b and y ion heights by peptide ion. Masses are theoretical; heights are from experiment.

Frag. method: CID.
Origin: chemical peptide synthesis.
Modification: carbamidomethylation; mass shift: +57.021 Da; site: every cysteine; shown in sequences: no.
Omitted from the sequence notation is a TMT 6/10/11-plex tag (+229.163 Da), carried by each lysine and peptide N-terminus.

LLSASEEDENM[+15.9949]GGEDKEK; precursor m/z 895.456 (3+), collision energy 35
```text
343.254 <1250> (b1)
376.276 <1250> (y1)
431.792 <10000> (y3^2)
456.338 <1250> (b2)
489.305 <1250> (y4^2)
610.848 <2500> (y7^2)
701.440 <1250> (b5)
741.387 <1250> (y9^2)
805.908 <3750> (y10^2)
830.482 <1250> (b6)
862.576 <2500> (y3)
863.422 <3750> (y11^2)
959.525 <1250> (b7)
1074.552 <5000> (b8)
1115.015 <1250> (y16^2)
1155.046 <2500> (b17^2)
1171.557 <1250> (y17^2)
1822.785 <1250> (b15)
```

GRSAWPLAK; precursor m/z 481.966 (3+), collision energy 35
```text
188.642 <200> (y1^2)
222.150 <1000> (b2^2)
265.666 <700> (b3^2)
287.192 <1200> (b1)
301.185 <1600> (b4^2)
329.228 <3101> (y4^2)
376.276 <4099> (y1)
394.224 <4700> (b5^2)
422.268 <300> (y5^2)
442.751 <2700> (b6^2)
443.293 <1400> (b2)
447.313 <10000> (y2)
457.787 <100> (y6^2)
499.293 <2400> (b7^2)
501.303 <200> (y7^2)
530.325 <100> (b3)
534.811 <2400> (b8^2)
560.397 <4199> (y3)
601.362 <500> (b4)
657.450 <8301> (y4)
787.441 <1700> (b5)
843.529 <500> (y5)
914.566 <300> (y6)
997.578 <300> (b7)
1001.598 <100> (y7)
1068.615 <200> (b8)
```

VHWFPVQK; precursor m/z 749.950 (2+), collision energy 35
```text
329.239 <2200> (b1)
350.731 <200> (y4^2)
376.276 <2300> (y1)
400.226 <200> (b4^2)
424.266 <100> (y5^2)
448.753 <200> (b5^2)
466.298 <2800> (b2)
504.334 <1300> (y2)
585.835 <2000> (y7^2)
603.403 <400> (y3)
652.377 <3701> (b3)
700.456 <10000> (y4)
799.445 <5000> (b4)
847.524 <5801> (y5)
896.498 <200> (b5)
995.566 <700> (b6)
1033.603 <3401> (y6)
1123.625 <1200> (b7)
1170.662 <3799> (y7)
```

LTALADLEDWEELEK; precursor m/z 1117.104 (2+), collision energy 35
```text
343.254 <1091> (b1)
376.276 <2000> (y1)
444.302 <1637> (b2)
505.318 <1455> (y2)
515.339 <2727> (b3)
618.402 <1818> (y3)
628.423 <3999> (b4)
699.460 <2910> (b5)
747.445 <2546> (y4)
814.487 <10000> (b6)
876.488 <1818> (y5)
927.571 <2546> (b7)
945.980 <182> (y14^2)
1056.614 <3274> (b8)
1062.567 <9819> (y6)
1171.641 <6729> (b9)
1177.594 <2910> (y7)
1306.636 <2000> (y8)
1357.720 <909> (b10)
1419.720 <6182> (y9)
1486.763 <1273> (b11)
1534.747 <3455> (y10)
1605.785 <3455> (y11)
1615.805 <909> (b12)
1718.869 <1273> (y12)
1728.889 <728> (b13)
1789.906 <545> (y13)
1857.932 <1091> (b14)
1890.953 <1273> (y14)
```